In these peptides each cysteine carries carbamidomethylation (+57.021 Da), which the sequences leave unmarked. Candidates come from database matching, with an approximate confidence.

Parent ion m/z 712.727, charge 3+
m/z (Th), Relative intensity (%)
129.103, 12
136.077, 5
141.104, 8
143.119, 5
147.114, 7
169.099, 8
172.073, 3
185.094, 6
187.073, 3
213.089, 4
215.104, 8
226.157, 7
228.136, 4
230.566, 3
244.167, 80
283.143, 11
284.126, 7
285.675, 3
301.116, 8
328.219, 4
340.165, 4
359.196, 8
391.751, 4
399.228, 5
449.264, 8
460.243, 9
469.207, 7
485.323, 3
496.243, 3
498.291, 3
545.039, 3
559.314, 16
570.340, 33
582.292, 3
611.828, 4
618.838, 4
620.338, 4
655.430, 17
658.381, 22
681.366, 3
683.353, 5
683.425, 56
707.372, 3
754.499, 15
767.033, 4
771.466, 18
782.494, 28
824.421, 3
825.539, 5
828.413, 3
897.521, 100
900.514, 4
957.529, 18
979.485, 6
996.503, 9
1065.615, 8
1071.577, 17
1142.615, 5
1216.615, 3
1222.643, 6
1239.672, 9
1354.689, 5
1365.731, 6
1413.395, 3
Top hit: IRTAAGIVDPANGEIVVTDPK (99%)
Formula: C93H158N26O31
Theoretical neutral mass: 2135.1586 Da
Intensity explained: 88%
Protein: Protein 4.1 homolog isoform X1 (LOC113494423, A0A7E5VJS5)
Protein positions: 1820-1840
Protein's organism: Trichoplusia ni
Neutral mass: 2135.159 Da
Residues whose order the peaks leave open: I1-G6
Fragment assignments:
- 129.10: y(1)-H2O
- 141.10: PA-CO internal
- 147.11: y(1)
- 169.10: PA internal
- 172.07: NG internal
- 185.09: DP-CO internal
- 187.07: GE internal
- 213.09: DP internal
- 215.10: VD internal
- 226.16: y(2)-H2O
- 244.17: y(2)
- 283.14: PAN internal
- 284.13: DPA internal
- 285.68: b(6)^2
- 301.12: NGE internal
- 340.17: PANG internal
- 359.20: y(3)
- 391.75: b(8)^2
- 399.23: GEIV internal
- 449.26: b(9)^2
- 460.24: y(4)
- 469.21: PANGE internal
- 559.31: y(5)
- 570.34: b(6)
- 582.29: PANGEI internal
- 611.83: y(12)-NH3^2
- 618.84: b(13)^2
- 620.34: y(12)^2
- 655.43: a(7)
- 658.38: y(6)
- 683.43: b(7)
- 754.50: a(8)
- 771.47: y(7)
- 782.49: b(8)
- 897.52: b(9)
- 900.51: y(8)
- 957.53: y(9)
- 1065.62: b(11)
- 1071.58: y(10)
- 1142.62: y(11)
- 1222.64: y(12)-NH3
- 1239.67: y(12)
- 1354.69: y(13)
- 1365.73: b(14)

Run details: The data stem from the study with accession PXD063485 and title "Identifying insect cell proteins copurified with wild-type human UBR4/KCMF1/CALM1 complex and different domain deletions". The sample under study is from Trichoplusia ni. The sample: strain: High Five cells; material: purified recombinant human UBR4/KCMF1/CALM1 complex with copurified insect proteins; extract: HisTrap affinity and size-exclusion purification. Proteolytic enzyme: trypsin. Instrument and fragmentation method: Orbitrap Exploris 480, HCD.